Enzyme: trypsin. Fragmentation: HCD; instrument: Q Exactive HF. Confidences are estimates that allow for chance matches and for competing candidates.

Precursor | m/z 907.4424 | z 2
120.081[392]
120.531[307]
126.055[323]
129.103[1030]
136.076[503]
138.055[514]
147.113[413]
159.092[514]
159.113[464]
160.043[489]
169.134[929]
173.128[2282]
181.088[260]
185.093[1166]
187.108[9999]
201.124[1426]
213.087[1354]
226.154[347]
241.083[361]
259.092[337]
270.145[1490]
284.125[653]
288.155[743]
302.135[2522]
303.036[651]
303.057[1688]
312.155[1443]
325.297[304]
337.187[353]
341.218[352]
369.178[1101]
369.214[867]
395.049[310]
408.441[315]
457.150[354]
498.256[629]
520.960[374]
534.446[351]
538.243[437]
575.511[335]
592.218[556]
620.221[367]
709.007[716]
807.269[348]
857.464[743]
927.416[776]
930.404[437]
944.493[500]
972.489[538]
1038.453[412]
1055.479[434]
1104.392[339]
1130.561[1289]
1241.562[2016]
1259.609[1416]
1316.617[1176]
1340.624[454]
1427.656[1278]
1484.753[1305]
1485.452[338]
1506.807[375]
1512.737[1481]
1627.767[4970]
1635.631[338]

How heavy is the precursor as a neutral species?
The neutral mass is 1812.870 Da, from (m/z − 1.00728) × 2.

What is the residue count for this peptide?
17 residues in total.

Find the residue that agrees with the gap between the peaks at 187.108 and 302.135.
Between the peaks lies a gap of 115.027, matching aspartate (D), for which the residue mass is 115.027.

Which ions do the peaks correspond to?
immonium W	159.09
a2	173.13
DP-CO internal	185.09
y2	187.11
b2	201.12
DP internal	213.09
EE-H2O internal	241.08
EE internal	259.09
b3-H2O	270.15
y3-H2O	284.13
b3	288.16
y3	302.14
PVD internal	312.16
GPVD internal	369.18
b4-H2O	369.21
y5	498.26
b7	857.46
b8	944.49
b10	1130.56
b11	1259.61
b12	1316.62
y13	1427.66
a14	1484.75
b14	1512.74
b15	1627.77

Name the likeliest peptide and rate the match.
SLSVWQRSGEEGPVDPA
Est. probability: 99%

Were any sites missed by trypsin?
Number missed: 1, directly after R7.

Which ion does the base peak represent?
Ion y2 is the peak at m/z 187.108: the last 2 residues (PA), charge 1+.